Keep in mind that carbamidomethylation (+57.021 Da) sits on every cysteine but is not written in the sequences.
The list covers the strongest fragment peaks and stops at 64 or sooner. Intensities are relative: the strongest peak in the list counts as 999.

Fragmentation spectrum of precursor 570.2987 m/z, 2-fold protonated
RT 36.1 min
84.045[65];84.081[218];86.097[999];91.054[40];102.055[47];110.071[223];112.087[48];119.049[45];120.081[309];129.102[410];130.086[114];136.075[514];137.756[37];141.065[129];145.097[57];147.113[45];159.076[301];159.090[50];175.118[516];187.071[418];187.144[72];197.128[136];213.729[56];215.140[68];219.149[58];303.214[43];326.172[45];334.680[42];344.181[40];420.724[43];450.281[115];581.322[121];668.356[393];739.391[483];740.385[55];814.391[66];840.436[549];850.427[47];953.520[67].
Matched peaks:
- 175.118: y1 +R
- 303.214: y2 +K
- 450.281: y3 +F
- 581.322: y4 +M
- 668.356: y5 +S
- 334.680: y5++
- 739.391: y6 +A
- 840.436: y7 +T
- 420.724: y7++
- 953.520: y8 +L
- 187.071: b2 +GE
- 159.076: a2
- 187.144: internal LT-CO
- 197.128: internal LT-H2O
- 215.140: internal LT
- 326.172: internal ELT-H2O
- 344.181: internal ELT
- 84.045: imm E-H2O
- 84.081: imm K-NH3
- 86.097: imm L/I
- 102.055: imm E
- 112.087: imm R-NH3
- 120.081: imm F
Interpretation: GELTASMFKR, 99%
Mods: none
Monoisotopic mass: 1138.5805 Da
Bond coverage: 8 of 9
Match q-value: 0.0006
Observed mass: 1138.583 Da

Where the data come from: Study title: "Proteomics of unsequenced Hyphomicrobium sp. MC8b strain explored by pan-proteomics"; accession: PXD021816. The sample comes from Hyphomicrobium sp. MC8b. Sample details: strain: MC8b; material: cells; medium: mineral minimal medium; time: exponential phase; genome: PRJEB40967. Digestion was done with trypsin. The experiment used Q Exactive HF as its mass spectrometer.